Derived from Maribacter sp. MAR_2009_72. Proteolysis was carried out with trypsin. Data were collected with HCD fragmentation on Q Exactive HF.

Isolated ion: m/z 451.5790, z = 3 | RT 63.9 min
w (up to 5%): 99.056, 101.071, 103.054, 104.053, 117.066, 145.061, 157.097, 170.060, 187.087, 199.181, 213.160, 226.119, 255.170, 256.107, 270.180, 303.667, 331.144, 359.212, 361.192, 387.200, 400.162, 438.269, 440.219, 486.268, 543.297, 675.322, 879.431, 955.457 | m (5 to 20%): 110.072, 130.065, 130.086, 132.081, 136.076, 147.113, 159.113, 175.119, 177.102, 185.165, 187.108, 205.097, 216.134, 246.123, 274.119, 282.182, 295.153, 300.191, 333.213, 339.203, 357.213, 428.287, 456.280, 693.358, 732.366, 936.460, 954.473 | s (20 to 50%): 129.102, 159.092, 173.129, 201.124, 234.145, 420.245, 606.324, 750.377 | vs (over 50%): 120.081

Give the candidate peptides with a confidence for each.
VSLVGFGSWSVSK
Estimated probability: 0.99

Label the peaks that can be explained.
117.07: internal-GS-CO
120.08: imm F
129.10: y1-H2O
130.09: y1-NH3
145.06: internal-GS
147.11: y1
157.10: internal-VG
159.09: imm W
159.11: a2
173.13: internal-SL-CO
177.10: internal-GF-CO
185.17: internal-LV-CO
187.11: b2
201.12: internal-SL
205.10: internal-GF
213.16: internal-LV
216.13: y2-H2O
234.15: y2
246.12: internal-SW-CO
256.11: internal-SW-H2O
270.18: internal-LVG
274.12: internal-SW
282.18: b3-H2O
295.15: y5-NH3²⁺
300.19: b3
303.67: y5²⁺
333.21: y3
357.21: internal-SLVG
420.25: y4
428.29: a5
438.27: b5-H2O
440.22: y8-H2O²⁺
456.28: b5
606.32: y5
693.36: y6
732.37: y7-H2O
750.38: y7
879.43: y8-H2O
936.46: y9-H2O
954.47: y9

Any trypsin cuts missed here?
Zero missed sites.

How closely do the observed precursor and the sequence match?
Taking 451.5785 as the calculated m/z, the error equals +1.2 ppm.